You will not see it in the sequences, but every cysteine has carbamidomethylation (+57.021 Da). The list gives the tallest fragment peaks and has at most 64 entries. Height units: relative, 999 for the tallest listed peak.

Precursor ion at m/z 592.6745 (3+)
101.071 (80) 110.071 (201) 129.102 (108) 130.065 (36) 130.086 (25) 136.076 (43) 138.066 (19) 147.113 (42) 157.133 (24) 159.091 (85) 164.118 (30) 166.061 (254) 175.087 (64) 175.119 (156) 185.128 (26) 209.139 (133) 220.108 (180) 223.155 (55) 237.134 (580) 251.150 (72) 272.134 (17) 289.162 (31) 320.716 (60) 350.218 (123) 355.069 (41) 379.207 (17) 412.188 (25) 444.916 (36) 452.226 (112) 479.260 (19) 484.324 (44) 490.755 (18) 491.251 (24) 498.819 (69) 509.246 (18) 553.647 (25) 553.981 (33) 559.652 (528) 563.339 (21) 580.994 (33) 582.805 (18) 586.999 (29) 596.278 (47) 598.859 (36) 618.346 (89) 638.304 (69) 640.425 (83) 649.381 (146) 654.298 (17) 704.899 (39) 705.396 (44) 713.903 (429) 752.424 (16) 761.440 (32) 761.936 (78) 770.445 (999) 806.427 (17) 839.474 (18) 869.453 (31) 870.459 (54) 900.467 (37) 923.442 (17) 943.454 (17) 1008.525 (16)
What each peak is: 110.071 [immonium H]; 175.119 [y1]; 209.139 [a2]; 223.155 [int(HL-CO)]; 237.134 [b2]; 251.150 [int(HL)]; 272.134 [int(DR)]; 320.716 [y5^2]; 350.218 [b3]; 479.260 [b4]; 484.324 [y4]; 498.819 [y8^2]; 559.652 [y14^3]; 563.339 [y9^2]; 586.999 [precursor-NH3^3]; 598.859 [y10^2]; 640.425 [y5]; 649.381 [y11^2]; 704.899 [y12-H2O^2]; 705.396 [y12-NH3^2]; 713.903 [y12^2]; 761.440 [y13-H2O^2]; 761.936 [y13-NH3^2]; 770.445 [y13^2]
Top hit: VHLETAEKLDRPLVR
ID confidence: 99%
Competing matches: none in contention
Mods: none
Calculated monoisotopic mass: 1775.0054 Da
Organism: Homo sapiens
Measured neutral mass: 1775.002 Da
Stretches of unproven order: K8-D10, P12-V14

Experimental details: Sampled organism(s): Homo sapiens. The sample: material: ejaculated spermatozoa. Proteins were subjected to digestion with trypsin. Peptides were fragmented with HCD.